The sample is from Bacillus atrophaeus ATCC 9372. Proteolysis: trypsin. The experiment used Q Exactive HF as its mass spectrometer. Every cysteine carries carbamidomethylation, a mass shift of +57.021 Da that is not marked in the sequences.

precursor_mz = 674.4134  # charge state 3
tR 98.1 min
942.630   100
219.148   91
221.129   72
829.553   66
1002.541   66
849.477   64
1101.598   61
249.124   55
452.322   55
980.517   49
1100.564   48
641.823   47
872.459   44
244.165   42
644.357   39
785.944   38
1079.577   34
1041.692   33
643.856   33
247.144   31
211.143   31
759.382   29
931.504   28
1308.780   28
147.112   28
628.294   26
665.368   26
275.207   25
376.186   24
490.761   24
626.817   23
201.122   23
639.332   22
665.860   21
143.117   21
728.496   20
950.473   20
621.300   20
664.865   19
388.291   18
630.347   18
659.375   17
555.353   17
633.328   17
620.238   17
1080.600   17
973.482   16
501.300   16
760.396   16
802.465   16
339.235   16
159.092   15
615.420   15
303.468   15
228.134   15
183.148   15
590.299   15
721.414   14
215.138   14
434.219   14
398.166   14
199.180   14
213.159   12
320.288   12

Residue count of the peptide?
18 residues in total.

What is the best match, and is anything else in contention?
KPIIPGDQMVITLNIIKK (99%)

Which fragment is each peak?
y1 (147.112), y2 (275.207), b3 (339.235), y3 (388.291), internal PGDQ (398.166), b4 (452.322), b9^2 (490.761), y5 (615.420), b7 (721.414), y6 (728.496), y7 (829.553), b8 (849.477), y8 (942.630), b9 (980.517), y9 (1041.692), b10 (1079.577)